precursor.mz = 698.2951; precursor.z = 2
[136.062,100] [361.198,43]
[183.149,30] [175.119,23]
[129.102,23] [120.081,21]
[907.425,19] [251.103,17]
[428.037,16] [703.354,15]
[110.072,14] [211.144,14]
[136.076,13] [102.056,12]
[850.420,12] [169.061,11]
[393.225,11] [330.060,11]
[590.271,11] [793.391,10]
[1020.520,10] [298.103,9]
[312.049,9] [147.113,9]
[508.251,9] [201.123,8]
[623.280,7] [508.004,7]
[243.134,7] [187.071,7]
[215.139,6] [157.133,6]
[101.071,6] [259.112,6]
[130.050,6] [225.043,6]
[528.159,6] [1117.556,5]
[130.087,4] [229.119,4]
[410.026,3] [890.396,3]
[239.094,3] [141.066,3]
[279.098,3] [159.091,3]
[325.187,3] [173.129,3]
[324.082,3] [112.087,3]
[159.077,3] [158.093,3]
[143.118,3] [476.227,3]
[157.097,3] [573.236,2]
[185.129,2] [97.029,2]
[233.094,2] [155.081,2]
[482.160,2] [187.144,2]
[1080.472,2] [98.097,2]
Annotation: 102.056 = a1; 112.087 = Imm-R-NH3; 120.081 = Imm-F; 158.093 = y1-NH3; 159.077 = a2; 159.091 = Imm-W; 169.061 = b2-H2O; 175.119 = y1; 187.071 = b2; 298.103 = b3-H2O; 361.198 = y2; 476.227 = y3; 528.159 = b5-H2O; 573.236 = y4-NH3; 590.271 = y4; 703.354 = y5; 850.420 = y6; 1080.472 = y8
Suggested sequence: EGEDDFLNDWR
ID confidence: 0.99
Modified residues: none | Molecular formula: C60H82N16O23 | Theoretical neutral mass: 1394.5739 Da | Precursor mass error: +1.3 ppm | Matched intensity: 30% | Protein match: Chaperone protein HtpG (htpG, A6T5N6) | Organism: Klebsiella pneumoniae | Neutral mass: 1394.576 Da | Order not fixed by the main ion series: E1-G2

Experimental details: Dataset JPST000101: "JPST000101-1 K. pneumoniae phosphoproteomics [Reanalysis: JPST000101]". This one is from Klebsiella pneumoniae. Experimental condition: extract: phosphopeptide enrichment. Protease for the digest: trypsin. Measured on TripleTOF 5600.